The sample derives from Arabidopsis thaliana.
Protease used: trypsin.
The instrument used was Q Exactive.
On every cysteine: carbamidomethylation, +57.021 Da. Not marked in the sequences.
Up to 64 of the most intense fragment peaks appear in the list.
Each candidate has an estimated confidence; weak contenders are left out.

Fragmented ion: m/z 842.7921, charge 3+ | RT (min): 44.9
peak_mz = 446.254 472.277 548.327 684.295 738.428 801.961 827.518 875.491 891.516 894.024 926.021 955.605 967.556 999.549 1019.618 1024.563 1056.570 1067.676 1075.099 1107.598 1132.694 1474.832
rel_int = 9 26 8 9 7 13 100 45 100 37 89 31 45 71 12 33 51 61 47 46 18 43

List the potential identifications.
AELTNFTFQNDILKPFVIIM[Oxidation]R
Chance of being right: 99%

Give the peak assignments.
y7++ 446.254 | y4 548.327 | y13++ 801.961 | y7-CH4SO 827.518 | y14++ 875.491 | y7 891.516 | y15++ 926.021 | y16-CH4SO++ 967.556 | y16++ 999.549 | y8 1019.618 | y17++ 1056.570 | y9 1132.694 | y12 1474.832

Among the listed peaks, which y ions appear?
y4, y7, y8, y9, y12, y13, y14, y15, y16 and y17.

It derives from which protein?
Brefeldin A-inhibited guanine nucleotide-exchange protein 5 (BIG5, F4IXW2), residues 1078 to 1098; the same sequence is also encoded elsewhere (other genes: 4).